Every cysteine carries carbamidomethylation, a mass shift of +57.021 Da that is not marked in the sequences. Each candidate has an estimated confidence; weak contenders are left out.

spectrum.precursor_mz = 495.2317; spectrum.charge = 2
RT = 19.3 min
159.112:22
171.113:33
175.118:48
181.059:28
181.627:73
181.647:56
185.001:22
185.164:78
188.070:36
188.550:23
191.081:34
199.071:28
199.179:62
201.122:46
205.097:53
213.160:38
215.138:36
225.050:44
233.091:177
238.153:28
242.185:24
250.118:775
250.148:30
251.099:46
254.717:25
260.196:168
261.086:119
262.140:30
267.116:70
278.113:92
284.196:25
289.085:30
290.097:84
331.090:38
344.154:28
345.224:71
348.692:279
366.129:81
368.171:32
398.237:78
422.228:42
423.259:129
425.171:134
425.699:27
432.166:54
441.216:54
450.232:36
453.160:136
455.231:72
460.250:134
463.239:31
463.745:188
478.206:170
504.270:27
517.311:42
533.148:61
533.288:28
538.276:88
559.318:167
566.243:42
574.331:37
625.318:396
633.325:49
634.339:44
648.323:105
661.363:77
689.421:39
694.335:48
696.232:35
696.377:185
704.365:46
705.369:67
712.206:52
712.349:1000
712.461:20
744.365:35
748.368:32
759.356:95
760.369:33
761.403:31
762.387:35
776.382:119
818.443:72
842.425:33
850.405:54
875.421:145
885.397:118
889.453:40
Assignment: NYSSDYLK
Confidence: 0.98
Bond coverage: 4 of 7
Source protein: Actin-like protein ARP8 (ARP8, Q12386)
Observed mass: 988.449 Da
Residues whose order the peaks leave open: N1-Y2, S4-D5, L7-K8
What each peak is:
712.349 y6
250.118 a2
625.318 y5
260.196 y2
453.160 int YSSD
423.259 y3
261.086 b2-NH3
278.113 b2
290.097 int SSD
366.129 int SDY
694.335 y6-H2O
242.185 y2-H2O

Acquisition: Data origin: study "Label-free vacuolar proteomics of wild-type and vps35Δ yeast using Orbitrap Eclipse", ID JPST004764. Sample origin: Saccharomyces cerevisiae. Sample details: strain: BY4741; material: isolated vacuoles; genotype: vps35 deletion; time: stationary phase. The proteins were cleaved with trypsin. The mass spectrometer used was Orbitrap Eclipse, with HCD as the fragmentation method.